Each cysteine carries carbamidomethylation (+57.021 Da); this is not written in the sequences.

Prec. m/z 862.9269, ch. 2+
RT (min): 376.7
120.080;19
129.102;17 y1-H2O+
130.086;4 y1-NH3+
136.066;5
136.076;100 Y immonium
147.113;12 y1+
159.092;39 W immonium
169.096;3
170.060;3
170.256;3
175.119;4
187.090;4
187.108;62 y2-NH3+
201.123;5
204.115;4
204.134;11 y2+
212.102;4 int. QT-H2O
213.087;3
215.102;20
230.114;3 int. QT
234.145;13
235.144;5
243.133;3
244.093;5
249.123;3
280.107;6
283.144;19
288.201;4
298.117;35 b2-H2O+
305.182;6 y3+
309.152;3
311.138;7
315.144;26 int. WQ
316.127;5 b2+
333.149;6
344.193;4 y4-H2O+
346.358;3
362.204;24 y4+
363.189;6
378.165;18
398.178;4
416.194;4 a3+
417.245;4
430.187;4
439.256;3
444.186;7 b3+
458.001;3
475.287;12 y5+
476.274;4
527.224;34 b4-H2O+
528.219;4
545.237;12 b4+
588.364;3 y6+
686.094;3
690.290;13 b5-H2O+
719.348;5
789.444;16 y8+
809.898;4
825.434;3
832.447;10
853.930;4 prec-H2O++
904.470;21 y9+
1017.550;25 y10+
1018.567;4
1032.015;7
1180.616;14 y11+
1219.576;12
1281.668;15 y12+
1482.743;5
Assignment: [Acetyl]-SWQTYIDSNLLGTGK
Posterior probability: 99%
Next best: none
Modifications: acetylation on the N-terminus | Molecular formula: C77H117N19O26 | Calculated mass: 1723.8417 Da | Error: -1.4 ppm | Intensity explained: 68% | Backbone bonds with an ion: 12 of 14 | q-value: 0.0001 | Protein match: Profilin (TRIADDRAFT_35180, B3RIX1) | Location: 2-16 | Measured neutral mass: 1723.839 Da

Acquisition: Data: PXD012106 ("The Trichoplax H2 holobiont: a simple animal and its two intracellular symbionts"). In terms of species, the sample is from Trichoplax sp. H2. Recorded for this sample: material: whole animals. Proteins were digested with trypsin. The fragmentation method was HCD, and the measurements were made on Q Exactive.